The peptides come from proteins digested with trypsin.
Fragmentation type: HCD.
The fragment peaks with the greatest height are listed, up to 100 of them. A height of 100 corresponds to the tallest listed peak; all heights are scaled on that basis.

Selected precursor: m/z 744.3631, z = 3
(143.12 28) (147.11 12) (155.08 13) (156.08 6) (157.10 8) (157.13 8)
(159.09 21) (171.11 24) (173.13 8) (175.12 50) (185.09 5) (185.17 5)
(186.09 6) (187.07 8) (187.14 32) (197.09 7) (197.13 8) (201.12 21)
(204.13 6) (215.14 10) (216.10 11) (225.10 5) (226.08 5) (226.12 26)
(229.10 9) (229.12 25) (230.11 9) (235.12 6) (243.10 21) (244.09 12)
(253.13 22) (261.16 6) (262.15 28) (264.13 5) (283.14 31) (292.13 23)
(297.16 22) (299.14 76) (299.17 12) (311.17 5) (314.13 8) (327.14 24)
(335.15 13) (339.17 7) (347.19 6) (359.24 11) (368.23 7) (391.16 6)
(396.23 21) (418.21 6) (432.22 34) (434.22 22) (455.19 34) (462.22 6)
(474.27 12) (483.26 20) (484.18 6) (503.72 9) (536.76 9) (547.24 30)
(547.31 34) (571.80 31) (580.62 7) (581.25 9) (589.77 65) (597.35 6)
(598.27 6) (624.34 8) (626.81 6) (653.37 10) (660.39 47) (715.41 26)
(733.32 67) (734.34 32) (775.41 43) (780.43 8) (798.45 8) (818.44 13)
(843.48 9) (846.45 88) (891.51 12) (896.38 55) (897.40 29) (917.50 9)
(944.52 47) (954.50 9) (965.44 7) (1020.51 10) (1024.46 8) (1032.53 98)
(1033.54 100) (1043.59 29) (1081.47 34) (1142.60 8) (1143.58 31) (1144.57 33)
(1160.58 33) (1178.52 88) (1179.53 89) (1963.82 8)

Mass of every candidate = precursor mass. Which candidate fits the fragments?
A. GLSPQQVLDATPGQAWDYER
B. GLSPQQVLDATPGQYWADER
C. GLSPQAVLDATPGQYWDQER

C, that is, GLSPQAVLDATPGQYWDQER.

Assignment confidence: 99%
Identified fragments:
- 175.12: y(1)
- 432.22: y(3)
- 547.24: y(4)
- 733.32: y(5)
- 896.38: y(6)
- 1024.46: y(7)
- 1081.47: y(8)
- 1178.52: y(9)
- 589.77: y(9)++
- 171.11: b(2)
- 483.26: b(5)
- 653.37: b(7)
- 503.72: y(7)-H2O++
- 581.25: y(9)-NH3++
- 143.12: a(2)
- 283.14: internal PGQ
- 297.16: internal PQA
- 299.17: internal QAV
- 396.23: internal PQAV
- 159.09: immonium W
- 1179.53: y(9) M+1